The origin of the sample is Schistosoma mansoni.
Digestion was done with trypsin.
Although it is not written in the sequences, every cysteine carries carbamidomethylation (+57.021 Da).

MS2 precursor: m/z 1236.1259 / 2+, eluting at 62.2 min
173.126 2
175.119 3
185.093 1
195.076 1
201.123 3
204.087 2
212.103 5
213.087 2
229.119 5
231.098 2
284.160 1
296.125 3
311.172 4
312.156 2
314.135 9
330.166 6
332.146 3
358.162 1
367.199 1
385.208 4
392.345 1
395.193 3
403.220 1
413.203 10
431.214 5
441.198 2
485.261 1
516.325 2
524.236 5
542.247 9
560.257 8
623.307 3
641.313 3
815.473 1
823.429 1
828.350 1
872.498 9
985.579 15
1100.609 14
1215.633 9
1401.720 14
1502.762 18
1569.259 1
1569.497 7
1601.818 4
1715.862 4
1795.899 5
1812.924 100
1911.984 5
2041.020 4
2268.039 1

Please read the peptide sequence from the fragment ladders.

Converting the precursor at m/z 1236.1259 (2+) to neutral mass gives 2470.237 Da.

y ions: C-terminus first, starting mass water plus a proton (19.018):
y1 175.119: +156.101 = R
y? 516.325: +341.206 = an unread stretch
y? 815.473: +299.148 = perhaps L/I + W (order unknown)
y? 872.498: +57.025 = G
y? 985.579: +113.081 = L/I
y? 1100.609: +115.030 = D
y? 1215.633: +115.024 = D
y? 1401.720: +186.087 = W
y? 1502.762: +101.042 = T
y? 1601.818: +99.056 = V
y? 1715.862: +114.044 = N
y? 1812.924: +97.062 = P
y? 1911.984: +99.060 = V
y? 2041.020: +129.036 = E
Taking the last y ion from MH+ leaves 430.22 = an unread stretch

Reading the b ions from the N-terminus, with a proton (1.007) as the start:
b2 231.098: +230.091 = perhaps E + T, or M + V (order unknown)
b3 332.146: +101.048 = T
b4 431.214: +99.068 = V
b5 560.257: +129.043 = E

Result: [gap 230.091]TVEVPNVTWDDLG[gap 299.148][gap 341.206]R, incomplete where a mass is shown. L = Leu or Ile.

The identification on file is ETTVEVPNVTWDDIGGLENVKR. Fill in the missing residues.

The gap of 230.091 is ET, calculated 230.090.
The gap of 299.148 is GLE, calculated 299.148.
The gap of 341.206 is NVK, calculated 341.206.
The whole peptide comes to 2470.234 Da, against 2470.237 measured.

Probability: 0.99
Fragment matches: 175.119 -> y1+; 201.123 -> int TV; 212.103 -> int PN; 213.087 -> b2-H2O+; 229.119 -> int VE; 231.098 -> b2+; 311.172 -> int VPN; 312.156 -> int TVE-H2O; 314.135 -> b3-H2O+; 330.166 -> int TVE; 332.146 -> b3+; 403.220 -> a4+; 413.203 -> b4-H2O+; 431.214 -> b4+; 516.325 -> y4+; 542.247 -> b5-H2O+; 560.257 -> b5+; 641.313 -> b6-H2O+; 815.473 -> y7+; 872.498 -> y8+; 985.579 -> y9+; 1100.609 -> y10+; 1215.633 -> y11+; 1401.720 -> y12+; 1502.762 -> y13+; 1601.818 -> y14+; 1715.862 -> y15+; 1795.899 -> y16-NH3+; 1812.924 -> y16+; 1911.984 -> y17+; 2041.020 -> y18+